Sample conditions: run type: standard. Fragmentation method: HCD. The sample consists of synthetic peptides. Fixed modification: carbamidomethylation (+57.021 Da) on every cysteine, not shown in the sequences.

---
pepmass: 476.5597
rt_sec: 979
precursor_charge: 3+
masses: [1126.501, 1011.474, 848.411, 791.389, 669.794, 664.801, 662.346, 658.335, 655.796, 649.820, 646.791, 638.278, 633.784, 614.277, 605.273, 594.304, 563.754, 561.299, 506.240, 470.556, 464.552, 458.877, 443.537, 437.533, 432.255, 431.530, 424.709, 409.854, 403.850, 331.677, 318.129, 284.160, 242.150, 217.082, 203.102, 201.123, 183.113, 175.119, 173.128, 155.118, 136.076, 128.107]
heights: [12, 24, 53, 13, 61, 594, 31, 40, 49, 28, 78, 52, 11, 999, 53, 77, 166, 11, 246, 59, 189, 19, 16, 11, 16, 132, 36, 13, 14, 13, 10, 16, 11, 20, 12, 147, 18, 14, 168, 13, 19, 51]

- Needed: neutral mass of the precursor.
  It comes to 1426.657 Da, via (m/z − 1.00728) × 3.

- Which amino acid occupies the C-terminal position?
  The residue is arginine (R).

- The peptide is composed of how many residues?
  It has 12 residues.

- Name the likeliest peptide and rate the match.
  VTTDYGETEKER, probability 99%

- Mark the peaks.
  [(136.08, "imm Y"), (173.13, "a2"), (175.12, "y1"), (183.11, "b2-H2O"), (201.12, "b2"), (203.10, "int TT"), (217.08, "int TD"), (284.16, "b3-H2O"), (318.13, "int TTD"), (331.68, "y5 2+"), (409.85, "y10 3+"), (424.71, "y7 2+"), (432.26, "y3"), (443.54, "y11 3+"), (470.56, "precursor-H2O 3+"), (506.24, "y8 2+"), (561.30, "y4"), (563.75, "y9 2+"), (605.27, "y10-H2O 2+"), (614.28, "y10 2+"), (655.80, "y11-H2O 2+"), (662.35, "y5"), (664.80, "y11 2+"), (791.39, "y6"), (848.41, "y7"), (1011.47, "y8"), (1126.50, "y9")]